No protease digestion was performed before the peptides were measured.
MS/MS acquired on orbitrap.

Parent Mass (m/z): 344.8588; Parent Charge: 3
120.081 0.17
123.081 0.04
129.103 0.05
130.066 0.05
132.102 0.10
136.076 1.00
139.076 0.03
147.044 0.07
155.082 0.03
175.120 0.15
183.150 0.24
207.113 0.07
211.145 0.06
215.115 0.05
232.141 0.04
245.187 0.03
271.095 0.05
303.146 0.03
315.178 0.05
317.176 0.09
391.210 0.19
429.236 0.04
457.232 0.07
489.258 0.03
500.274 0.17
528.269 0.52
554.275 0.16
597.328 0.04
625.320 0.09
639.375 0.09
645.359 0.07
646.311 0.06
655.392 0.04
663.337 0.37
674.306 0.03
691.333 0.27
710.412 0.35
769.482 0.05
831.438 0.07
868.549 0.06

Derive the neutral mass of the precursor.
It is 1031.555 Da, since (m/z − 1.00728) × 3 gives that value.

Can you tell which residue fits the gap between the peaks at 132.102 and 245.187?
The match is leucine or isoleucine (L/I): gap 113.085, residue mass 113.084.

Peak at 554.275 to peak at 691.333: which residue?
The step is 137.058; histidine (H) has residue mass 137.059 and matches it.

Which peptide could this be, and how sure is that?
YAYRHPLI (0.98)

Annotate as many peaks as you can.
132.102 y1 | 136.076 Y immonium | 207.113 a2 | 245.187 y2 | 391.210 int AYR | 457.232 int YRH | 528.269 int AYRH | 554.275 b4 | 663.337 a5 | 674.306 b5-NH3 | 691.333 b5

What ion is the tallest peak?
m/z 136.076 corresponds to Y immonium, i.e. the immonium ion of tyrosine.

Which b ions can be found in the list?
b4 and b5.

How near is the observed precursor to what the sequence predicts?
The error is -0.7 ppm relative to the theoretical m/z of 344.8590.